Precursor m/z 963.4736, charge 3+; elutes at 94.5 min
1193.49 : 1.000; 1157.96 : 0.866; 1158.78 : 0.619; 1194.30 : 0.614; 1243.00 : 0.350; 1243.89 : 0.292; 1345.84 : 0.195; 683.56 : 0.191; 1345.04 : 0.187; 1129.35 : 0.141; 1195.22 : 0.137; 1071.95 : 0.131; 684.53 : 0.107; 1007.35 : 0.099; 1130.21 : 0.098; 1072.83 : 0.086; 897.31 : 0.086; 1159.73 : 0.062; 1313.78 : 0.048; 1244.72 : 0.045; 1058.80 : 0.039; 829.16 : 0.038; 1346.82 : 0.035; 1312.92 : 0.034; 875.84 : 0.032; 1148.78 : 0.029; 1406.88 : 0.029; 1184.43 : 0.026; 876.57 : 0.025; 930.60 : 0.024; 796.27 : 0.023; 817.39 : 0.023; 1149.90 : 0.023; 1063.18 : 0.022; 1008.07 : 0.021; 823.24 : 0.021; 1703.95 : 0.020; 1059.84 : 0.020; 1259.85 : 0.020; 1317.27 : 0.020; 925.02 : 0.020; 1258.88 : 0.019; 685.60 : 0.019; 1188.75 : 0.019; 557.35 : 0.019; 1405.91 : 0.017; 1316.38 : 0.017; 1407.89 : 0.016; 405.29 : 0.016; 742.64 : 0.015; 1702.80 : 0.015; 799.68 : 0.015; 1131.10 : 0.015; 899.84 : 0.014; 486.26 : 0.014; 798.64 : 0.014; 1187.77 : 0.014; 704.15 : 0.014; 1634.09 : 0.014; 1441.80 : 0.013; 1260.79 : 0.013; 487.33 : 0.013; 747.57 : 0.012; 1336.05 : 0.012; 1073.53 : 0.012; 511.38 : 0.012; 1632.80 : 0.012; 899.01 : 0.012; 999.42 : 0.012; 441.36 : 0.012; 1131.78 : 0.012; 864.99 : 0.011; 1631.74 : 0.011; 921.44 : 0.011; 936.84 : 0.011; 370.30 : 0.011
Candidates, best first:
* TVGM[+15.9949]VAGDEESYEVFAEIFDPVIKAR: 0.99
Modifications: oxidation on M4 | Monoisotopic mass: 2887.3950 Da | Share of listed intensity explained: 50% | Organism: Gallus gallus | Observed mass: 2887.399 Da
Fragment ions: 1193.49 y21(2+), 1157.96 y20(2+), 1243.00 y22(2+), 683.56 y6, 1345.04 y24(2+), 1129.35 y19(2+), 1071.95 y18(2+), 684.53 y6 isotope, 1007.35 y17(2+), 1058.80 y9, 1148.78 y20-18(2+), 876.57 b9, 817.39 y14(2+), 1059.84 y9 isotope

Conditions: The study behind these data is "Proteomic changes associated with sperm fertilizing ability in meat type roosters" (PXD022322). The sample is from Gallus gallus. Sample conditions: material: spermatozoa. The digest was prepared with trypsin. Source instrument: LTQ Orbitrap Velos. The fragment scans are low resolution (about ±0.5 m/z).